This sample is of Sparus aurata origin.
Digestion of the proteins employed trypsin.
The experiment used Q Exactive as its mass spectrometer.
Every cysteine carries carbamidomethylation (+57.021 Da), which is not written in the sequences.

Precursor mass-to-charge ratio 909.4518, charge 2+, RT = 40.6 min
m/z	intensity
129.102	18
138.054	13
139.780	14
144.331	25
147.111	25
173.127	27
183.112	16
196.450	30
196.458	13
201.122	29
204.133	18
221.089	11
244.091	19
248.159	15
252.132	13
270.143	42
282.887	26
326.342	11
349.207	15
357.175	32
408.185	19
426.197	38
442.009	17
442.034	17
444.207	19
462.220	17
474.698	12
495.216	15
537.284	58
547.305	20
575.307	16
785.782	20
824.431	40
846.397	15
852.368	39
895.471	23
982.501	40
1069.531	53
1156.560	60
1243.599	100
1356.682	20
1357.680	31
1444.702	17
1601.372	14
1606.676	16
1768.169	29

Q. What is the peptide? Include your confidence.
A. LSSSSLSSSSASTVTSTTK
Certainty: near certain

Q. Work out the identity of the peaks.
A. y1-H2O (129.102), y1 (147.111), a2 (173.127), b2-H2O (183.112), b2 (201.122), y2 (248.159), b3-H2O (270.143), y3 (349.207), b4-H2O (357.175), b5-H2O (444.207), b5 (462.220), y5 (537.284), a6 (547.305), b6 (575.307), y8 (824.431), y9 (895.471), y10 (982.501), y11 (1069.531), y12 (1156.560), y13 (1243.599), y14 (1356.682), y14 13C (1357.680)

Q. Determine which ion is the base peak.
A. The signal at m/z 1243.599 is annotated y13: the last 13 residues (SSSSASTVTSTTK), charge 1+.

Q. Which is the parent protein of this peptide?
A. Keratin, type I cytoskeletal 13-like (LOC115575999, A0A671WEC4), residues 416 to 434.

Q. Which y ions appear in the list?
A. y1, y2, y3, y5, y8, y9, y10, y11, y12, y13 and y14.

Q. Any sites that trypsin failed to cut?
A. None present.